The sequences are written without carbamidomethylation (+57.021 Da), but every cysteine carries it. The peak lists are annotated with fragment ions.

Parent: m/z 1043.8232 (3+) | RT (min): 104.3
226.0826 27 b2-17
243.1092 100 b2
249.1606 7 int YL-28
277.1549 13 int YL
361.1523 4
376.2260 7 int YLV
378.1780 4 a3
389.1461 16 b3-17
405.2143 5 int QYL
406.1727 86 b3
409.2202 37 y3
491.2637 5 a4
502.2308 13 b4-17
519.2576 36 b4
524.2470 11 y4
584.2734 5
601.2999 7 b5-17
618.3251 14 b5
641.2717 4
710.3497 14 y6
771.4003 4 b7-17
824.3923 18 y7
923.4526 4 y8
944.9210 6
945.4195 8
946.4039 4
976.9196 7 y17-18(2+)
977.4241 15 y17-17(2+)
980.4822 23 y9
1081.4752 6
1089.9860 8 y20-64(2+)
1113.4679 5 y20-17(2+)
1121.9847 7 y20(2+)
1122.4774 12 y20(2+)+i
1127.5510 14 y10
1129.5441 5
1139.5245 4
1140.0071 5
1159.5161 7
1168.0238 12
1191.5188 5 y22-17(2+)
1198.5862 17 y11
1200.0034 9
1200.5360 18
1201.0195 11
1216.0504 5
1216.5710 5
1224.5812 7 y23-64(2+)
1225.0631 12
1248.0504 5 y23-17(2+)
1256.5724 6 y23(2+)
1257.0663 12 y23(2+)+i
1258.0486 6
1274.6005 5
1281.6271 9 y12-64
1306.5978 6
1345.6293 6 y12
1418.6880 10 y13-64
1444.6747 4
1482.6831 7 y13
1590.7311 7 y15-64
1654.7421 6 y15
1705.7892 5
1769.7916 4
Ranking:
1. NQYLVLGVGTNW[Oxidation]NGDHM[Oxidation]AFGVNSVDSFR [moderate]
Precursor neutral mass: 3128.448 Da

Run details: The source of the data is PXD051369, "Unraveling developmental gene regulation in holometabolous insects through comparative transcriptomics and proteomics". Organism of origin: Bombyx mori. The peptides come from proteins digested with trypsin. Data were collected with HCD fragmentation on Orbitrap Exploris 480.